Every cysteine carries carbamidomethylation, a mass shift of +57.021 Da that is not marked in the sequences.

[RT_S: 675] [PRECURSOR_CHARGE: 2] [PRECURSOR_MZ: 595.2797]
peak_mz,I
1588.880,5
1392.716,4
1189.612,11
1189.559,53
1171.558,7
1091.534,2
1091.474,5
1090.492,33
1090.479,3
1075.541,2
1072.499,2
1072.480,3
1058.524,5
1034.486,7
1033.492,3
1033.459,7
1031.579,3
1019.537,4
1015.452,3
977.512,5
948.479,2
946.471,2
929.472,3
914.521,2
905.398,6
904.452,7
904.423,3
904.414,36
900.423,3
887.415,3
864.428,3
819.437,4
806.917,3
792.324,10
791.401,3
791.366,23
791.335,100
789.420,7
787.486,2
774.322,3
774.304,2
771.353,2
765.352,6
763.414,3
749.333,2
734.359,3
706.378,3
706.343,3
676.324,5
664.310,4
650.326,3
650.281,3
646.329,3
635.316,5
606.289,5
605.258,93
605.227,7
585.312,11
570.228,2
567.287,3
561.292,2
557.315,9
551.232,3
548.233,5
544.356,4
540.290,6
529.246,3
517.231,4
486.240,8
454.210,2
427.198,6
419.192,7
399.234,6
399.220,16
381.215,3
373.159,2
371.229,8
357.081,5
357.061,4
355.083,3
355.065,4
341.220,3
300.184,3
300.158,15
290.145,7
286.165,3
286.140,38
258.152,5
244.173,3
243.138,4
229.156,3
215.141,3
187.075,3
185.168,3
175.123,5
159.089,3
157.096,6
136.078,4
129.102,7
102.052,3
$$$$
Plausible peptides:
1) VGELWGEEDR 0.99
Modified residues: none; Elemental formula: C51H76N14O19; Theoretical neutral mass: 1188.5411 Da; Precursor error: +3.1 ppm; Share of listed intensity explained: 47%; Precursor neutral mass: 1188.545 Da; Order not fixed by the main ion series: none
Labelled peaks: y6 791.335 | y5 605.258 | b3 286.140 | y7 904.414 | b4 399.220 | b5 585.312 | a4 371.229 | y2 290.145 | y3 419.192 | y8 1033.459 | a2 129.102 | b2 157.096 | y4 548.233 | y8^2 517.231 | y9-H2O 1072.480 | b5-H2O 567.287 | b9 1015.452 | imm W 159.089 | b4-H2O 381.215 | y9 1090.479 | b8 900.423 | y6-NH3 774.304 | b7 771.353

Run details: Species sampled: Strongyloides stercoralis. Recorded for this sample: material: infective third-stage larvae (iL3); time: 3 days agar plate culture; extract: RapiGest SF in TEAB lysate, tryptic digest. The protein sample was treated with trypsin for digestion. Data were collected on TripleTOF 5600.